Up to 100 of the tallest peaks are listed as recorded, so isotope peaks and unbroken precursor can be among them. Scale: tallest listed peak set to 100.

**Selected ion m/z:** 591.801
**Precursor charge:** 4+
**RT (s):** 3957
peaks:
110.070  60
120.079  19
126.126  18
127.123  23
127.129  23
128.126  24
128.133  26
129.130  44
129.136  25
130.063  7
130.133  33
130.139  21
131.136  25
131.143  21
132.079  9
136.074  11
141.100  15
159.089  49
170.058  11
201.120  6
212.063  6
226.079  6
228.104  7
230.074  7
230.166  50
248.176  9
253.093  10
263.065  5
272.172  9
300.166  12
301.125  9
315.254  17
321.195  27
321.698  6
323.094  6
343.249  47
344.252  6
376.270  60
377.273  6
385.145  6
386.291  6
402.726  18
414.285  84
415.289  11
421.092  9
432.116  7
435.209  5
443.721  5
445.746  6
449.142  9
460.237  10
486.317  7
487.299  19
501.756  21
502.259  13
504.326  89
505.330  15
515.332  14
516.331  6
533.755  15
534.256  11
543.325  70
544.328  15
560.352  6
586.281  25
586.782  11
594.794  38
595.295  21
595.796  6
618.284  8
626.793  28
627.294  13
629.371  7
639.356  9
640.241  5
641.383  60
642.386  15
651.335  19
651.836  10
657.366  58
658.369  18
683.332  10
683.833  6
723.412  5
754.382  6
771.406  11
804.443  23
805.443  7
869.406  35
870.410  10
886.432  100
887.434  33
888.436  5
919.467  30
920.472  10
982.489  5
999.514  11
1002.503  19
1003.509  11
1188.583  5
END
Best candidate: [TMT6plex]-IAENNDLLWM[Oxidation]DYHQK[TMT6plex] (99%)
Mods: a TMT 6/10/11-plex tag on the N-terminus, oxidation on M10 and a TMT 6/10/11-plex tag on K15
Chemical formula: C100[13C]8H164N24[15N]2O31S
Calculated mass: 2363.1986 Da
Intensity explained: 90%
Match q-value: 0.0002
Species: Mus musculus
Measured neutral mass: 2363.175 Da
Ions assigned:
110.070 imm(H)
126.126 reporter ion
127.123 reporter ion
127.129 reporter ion
128.126 reporter ion
128.133 reporter ion
129.130 reporter ion
129.136 reporter ion
130.133 reporter ion
130.139 reporter ion
131.136 reporter ion
131.143 reporter ion
136.074 imm(Y)
159.089 imm(W)
230.074 internal ND
230.166 tag ion
263.065 internal M[Oxidation]D
272.172 internal LW-CO
300.166 internal LW
301.125 internal YH
315.254 a1+
321.195 y3++
321.698 y3++ isotope
343.249 b1+
344.252 b1+ isotope
376.270 y1+
377.273 y1+ isotope
386.291 a2+
402.726 y4++
414.285 b2+
415.289 b2+ isotope
449.142 internal WM[Oxidation]D
460.237 y5++
486.317 y2-H2O+
487.299 y2-NH3+
501.756 y6-CH4SO++
502.259 y6-CH4SO++ isotope
504.326 y2+
505.330 y2+ isotope
515.332 a3+
516.331 a3+ isotope
533.755 y6++
534.256 y6++ isotope
543.325 b3+
544.328 b3+ isotope
594.794 y7-CH4SO++
595.295 y7-CH4SO++ isotope
595.796 y7-CH4SO++ 2nd isotope
618.284 y7-NH3++
626.793 y7++
627.294 y7++ isotope
629.371 a4+
639.356 b4-H2O+
641.383 y3+
642.386 y3+ isotope
651.335 y8-CH4SO++
651.836 y8-CH4SO++ isotope
657.366 b4+
658.369 b4+ isotope
683.332 y8++
683.833 y8++ isotope
754.382 b5-NH3+
771.406 b5+
804.443 y4+
805.443 y4+ isotope
869.406 b6-NH3+
870.410 b6-NH3+ isotope
886.432 b6+
887.434 b6+ isotope
888.436 b6+ 2nd isotope
919.467 y5+
920.472 y5+ isotope
982.489 b7-NH3+
999.514 b7+
1002.503 y6-CH4SO+
1003.509 y6-CH4SO+ isotope
1188.583 y7-CH4SO+

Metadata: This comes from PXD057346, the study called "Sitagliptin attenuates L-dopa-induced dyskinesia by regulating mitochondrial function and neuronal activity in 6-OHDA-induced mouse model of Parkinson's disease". Organism(s): Mus musculus. Recorded for this sample: run type: fraction series; material: striatum; mixed conditions: vehicle + L-dopa and sitagliptin + L-dopa; fraction: fraction 09. Digested with trypsin. Acquisition: HCD on Orbitrap Exploris 240.